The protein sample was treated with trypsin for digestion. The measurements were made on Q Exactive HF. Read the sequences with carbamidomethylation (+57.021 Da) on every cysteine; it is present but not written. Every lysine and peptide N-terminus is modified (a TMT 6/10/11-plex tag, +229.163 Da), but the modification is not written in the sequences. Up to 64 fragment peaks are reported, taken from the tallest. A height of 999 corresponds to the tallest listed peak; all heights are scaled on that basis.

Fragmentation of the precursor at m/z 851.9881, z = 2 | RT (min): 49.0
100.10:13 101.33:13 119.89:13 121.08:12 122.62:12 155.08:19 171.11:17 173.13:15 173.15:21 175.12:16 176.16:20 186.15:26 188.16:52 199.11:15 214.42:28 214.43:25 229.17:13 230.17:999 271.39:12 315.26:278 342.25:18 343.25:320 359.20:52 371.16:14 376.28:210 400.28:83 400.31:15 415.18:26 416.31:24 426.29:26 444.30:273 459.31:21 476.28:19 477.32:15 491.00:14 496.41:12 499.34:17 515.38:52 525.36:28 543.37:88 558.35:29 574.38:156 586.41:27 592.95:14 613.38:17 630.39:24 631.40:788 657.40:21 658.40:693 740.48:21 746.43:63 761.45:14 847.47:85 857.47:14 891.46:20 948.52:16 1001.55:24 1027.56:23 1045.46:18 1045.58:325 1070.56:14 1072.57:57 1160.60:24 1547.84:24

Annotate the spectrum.
376.28 = y(1); 477.32 = y(2); 574.38 = y(3); 631.40 = y(4); 746.43 = y(5); 847.47 = y(6); 948.52 = y(7); 1045.58 = y(8); 1160.60 = y(9); 343.25 = b(1); 444.30 = b(2); 543.37 = b(3); 658.40 = b(4); 1072.57 = b(8); 459.31 = y(2)-H2O; 613.38 = y(4)-H2O; 1027.56 = y(8)-H2O; 426.29 = b(2)-H2O; 525.36 = b(3)-H2O; 315.26 = a(1); 416.31 = a(2); 515.38 = a(3); 155.08 = int GP; 171.11 = int PT-CO; 199.11 = int PT; 371.16 = int TDGP; 415.18 = int DPTT; 230.17 = tag ion

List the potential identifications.
ITVDPTTDGPTK (firm)

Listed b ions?
b1, b2, b3, b4 and b8.

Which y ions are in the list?
y1, y2, y3, y4, y5, y6, y7, y8 and y9.

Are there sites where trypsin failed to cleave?
No.

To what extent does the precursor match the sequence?
Using the theoretical m/z of 851.9850, one obtains an error of +3.6 ppm.